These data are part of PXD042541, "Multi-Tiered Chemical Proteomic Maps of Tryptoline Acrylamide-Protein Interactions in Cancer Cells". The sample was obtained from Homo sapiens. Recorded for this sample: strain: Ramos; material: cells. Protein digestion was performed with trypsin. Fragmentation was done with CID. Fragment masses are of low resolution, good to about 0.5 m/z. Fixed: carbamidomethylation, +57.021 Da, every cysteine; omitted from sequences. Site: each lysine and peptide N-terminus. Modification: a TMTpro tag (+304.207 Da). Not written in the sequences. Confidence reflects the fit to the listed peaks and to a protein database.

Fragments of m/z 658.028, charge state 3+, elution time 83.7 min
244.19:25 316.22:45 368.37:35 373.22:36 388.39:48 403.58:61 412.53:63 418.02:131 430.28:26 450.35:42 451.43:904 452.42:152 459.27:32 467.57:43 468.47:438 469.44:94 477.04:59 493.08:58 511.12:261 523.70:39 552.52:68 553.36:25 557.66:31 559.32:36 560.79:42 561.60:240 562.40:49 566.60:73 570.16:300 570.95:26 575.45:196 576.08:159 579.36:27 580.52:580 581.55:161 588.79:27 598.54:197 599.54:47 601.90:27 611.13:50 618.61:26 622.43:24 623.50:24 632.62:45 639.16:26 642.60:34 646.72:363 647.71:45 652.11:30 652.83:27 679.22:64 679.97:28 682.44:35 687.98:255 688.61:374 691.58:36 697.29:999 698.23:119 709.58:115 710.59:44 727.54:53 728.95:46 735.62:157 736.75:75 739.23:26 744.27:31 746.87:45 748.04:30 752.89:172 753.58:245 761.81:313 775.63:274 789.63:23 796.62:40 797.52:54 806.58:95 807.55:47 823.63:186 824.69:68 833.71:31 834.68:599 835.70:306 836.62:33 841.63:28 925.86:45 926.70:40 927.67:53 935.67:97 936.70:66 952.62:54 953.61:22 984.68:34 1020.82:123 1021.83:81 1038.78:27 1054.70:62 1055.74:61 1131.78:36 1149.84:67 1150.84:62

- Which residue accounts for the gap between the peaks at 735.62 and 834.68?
  A gap of 99.06 fits valine (V), residue mass 99.07.

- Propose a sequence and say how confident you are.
    YPGLVWENEEK (99%)

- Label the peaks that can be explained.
  * 418.02 = b5^2
* 451.43 = y1
* 452.42 = y1+i
* 468.47 = b1
* 469.44 = b1+i
* 477.04 = y5^2
* 511.12 = b6^2
* 570.16 = y6^2
* 575.45 = b7^2
* 580.52 = y2
* 581.55 = y2+i
* 622.43 = b3
* 687.98 = b9-H2O^2
* 691.58 = y3-H2O
* 697.29 = b9^2
* 709.58 = y3
* 710.59 = y3+i
* 735.62 = b4
* 736.75 = b4+i
* 761.81 = b10^2
* 806.58 = y4-NH3
* 807.55 = y4-NH3+i
* 823.63 = y4
* 824.69 = y4+i
* 834.68 = b5
* 835.70 = b5+i
* 935.67 = y5-NH3
* 936.70 = y5-NH3+i
* 952.62 = y5
* 953.61 = y5+i
* 1020.82 = b6
* 1021.83 = b6+i
* 1131.78 = b7-H2O
* 1149.84 = b7
* 1150.84 = b7+i

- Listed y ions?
  y1, y2, y3, y4, y5 and y6.

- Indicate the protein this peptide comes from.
  Interferon regulatory factor 4 (IRF4, Q15306), residues 37 to 47.

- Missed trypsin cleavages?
  It has none.